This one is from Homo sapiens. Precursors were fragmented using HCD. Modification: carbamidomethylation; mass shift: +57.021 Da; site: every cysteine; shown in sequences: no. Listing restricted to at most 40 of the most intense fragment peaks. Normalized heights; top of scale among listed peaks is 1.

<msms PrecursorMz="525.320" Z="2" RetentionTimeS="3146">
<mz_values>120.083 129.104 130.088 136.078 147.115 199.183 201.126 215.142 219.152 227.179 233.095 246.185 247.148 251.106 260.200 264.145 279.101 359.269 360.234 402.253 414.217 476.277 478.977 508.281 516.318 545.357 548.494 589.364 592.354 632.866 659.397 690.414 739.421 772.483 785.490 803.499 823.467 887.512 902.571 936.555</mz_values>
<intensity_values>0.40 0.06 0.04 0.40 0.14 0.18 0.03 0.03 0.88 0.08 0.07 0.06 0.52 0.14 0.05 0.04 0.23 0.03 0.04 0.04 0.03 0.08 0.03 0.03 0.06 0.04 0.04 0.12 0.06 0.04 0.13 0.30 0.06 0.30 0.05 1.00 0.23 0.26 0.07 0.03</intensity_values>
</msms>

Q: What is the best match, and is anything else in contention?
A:
  FVLTLSELK [high]

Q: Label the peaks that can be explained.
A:
m/z 803.50: y7
m/z 219.15: a2
m/z 247.15: b2
m/z 120.08: imm F
m/z 690.41: y6
m/z 147.12: y1
m/z 589.36: y5
m/z 476.28: y4
m/z 902.57: y8
m/z 516.32: precursor-H2O++
m/z 129.10: y1-H2O
m/z 785.49: y7-H2O
m/z 260.20: y2
m/z 130.09: y1-NH3
m/z 360.23: b3
m/z 402.25: y7++
m/z 215.14: LT internal
m/z 201.13: LS internal

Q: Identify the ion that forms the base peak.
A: It is y7 at m/z 803.499: the last 7 residues (LTLSELK), charge 1+.

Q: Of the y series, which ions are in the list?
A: y1, y2, y4, y5, y6, y7 and y8.

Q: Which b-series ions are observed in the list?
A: b2 and b3.